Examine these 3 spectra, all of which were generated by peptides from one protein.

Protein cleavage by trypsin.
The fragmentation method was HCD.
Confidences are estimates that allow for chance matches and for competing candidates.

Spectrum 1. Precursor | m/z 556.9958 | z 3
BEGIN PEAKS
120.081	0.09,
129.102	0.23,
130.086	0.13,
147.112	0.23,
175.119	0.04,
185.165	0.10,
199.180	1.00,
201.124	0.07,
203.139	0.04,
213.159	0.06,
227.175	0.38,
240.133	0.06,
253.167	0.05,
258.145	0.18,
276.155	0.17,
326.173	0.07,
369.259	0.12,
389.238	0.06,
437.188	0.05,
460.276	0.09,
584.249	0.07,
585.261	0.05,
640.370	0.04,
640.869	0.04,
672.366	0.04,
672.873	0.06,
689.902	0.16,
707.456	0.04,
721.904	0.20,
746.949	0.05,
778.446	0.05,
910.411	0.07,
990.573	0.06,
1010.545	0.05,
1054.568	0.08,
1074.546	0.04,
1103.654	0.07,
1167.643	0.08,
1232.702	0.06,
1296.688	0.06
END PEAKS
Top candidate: LLVLRPLQM(+15.99)EALEK (confidence 0.99)
Peak assignments:
* 199.180 = a2
* 227.175 = b2
* 147.112 = y1
* 129.102 = y1-H2O
* 721.904 = y12++
* 258.145 = y2-H2O
* 276.155 = y2
* 689.902 = y12-CH4SO++
* 130.086 = y1-NH3
* 369.259 = internal-VLR
* 185.165 = internal-LV-CO
* 460.276 = y4
* 213.159 = internal-LV
* 389.238 = y3
* 672.873 = y11++ isotope
* 778.446 = y13++
* 1010.545 = y9-CH4SO
* 1074.546 = y9
* 640.869 = b11++
* 672.366 = y11++
* 640.370 = y11-CH4SO++

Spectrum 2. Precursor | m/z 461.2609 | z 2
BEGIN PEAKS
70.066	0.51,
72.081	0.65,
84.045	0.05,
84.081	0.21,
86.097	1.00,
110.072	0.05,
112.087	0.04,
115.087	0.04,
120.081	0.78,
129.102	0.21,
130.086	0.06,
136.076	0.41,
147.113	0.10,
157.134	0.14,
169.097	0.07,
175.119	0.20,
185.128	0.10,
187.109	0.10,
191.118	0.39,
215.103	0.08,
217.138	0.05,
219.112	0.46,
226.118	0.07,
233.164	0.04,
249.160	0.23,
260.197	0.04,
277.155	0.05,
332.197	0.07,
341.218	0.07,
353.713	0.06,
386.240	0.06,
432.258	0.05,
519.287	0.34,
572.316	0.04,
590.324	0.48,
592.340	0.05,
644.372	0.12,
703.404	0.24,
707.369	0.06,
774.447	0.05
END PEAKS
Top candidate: FAIASSAVR (confidence 0.99)
Peak assignments:
* 86.097 = Imm-L/I
* 120.081 = Imm-F
* 72.081 = Imm-V
* 590.324 = y6
* 219.112 = b2
* 191.118 = a2
* 519.287 = y5
* 703.404 = y7
* 175.119 = y1
* 157.134 = internal-AI-CO
* 185.128 = internal-AI
* 332.197 = b3
* 774.447 = y8
* 432.258 = y4
* 112.087 = Imm-R-NH3
* 572.316 = y6-H2O

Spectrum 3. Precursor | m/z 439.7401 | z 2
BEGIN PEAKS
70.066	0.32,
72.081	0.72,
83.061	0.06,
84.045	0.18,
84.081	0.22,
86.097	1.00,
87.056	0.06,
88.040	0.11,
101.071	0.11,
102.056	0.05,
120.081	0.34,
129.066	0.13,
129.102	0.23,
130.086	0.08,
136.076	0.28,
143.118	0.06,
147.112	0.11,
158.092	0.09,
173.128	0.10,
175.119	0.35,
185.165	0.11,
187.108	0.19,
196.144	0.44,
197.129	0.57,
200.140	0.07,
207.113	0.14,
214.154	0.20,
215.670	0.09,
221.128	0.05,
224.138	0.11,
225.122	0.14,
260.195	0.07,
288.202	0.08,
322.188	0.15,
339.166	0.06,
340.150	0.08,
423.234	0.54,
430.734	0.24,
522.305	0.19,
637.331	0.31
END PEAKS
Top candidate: QLDVTFR (confidence 0.99)
Peak assignments:
* 86.097 = Imm-L/I
* 72.081 = Imm-V
* 423.234 = y3
* 175.119 = y1
* 120.081 = Imm-F
* 637.331 = y5
* 430.734 = precursor-H2O++
* 214.154 = a2
* 522.305 = y4
* 84.045 = Imm-Q-NH3
* 322.188 = y2
* 225.122 = b2-NH3
* 88.040 = Imm-D
* 101.071 = a1
* 224.138 = b2-H2O
* 158.092 = y1-NH3
* 340.150 = b3-NH3
* 339.166 = b3-H2O

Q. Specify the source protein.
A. ABC transporter domain-containing protein (PANT1444_LOCUS18711, A0A7S0NDG4, Phaeocystis antarctica).

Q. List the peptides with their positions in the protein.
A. FAIASSAVR (185-193), LLVLRPLQMEALEK (436-449), QLDVTFR (555-561).

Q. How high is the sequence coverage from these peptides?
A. They account for 30 of the protein's 617 residues (5%).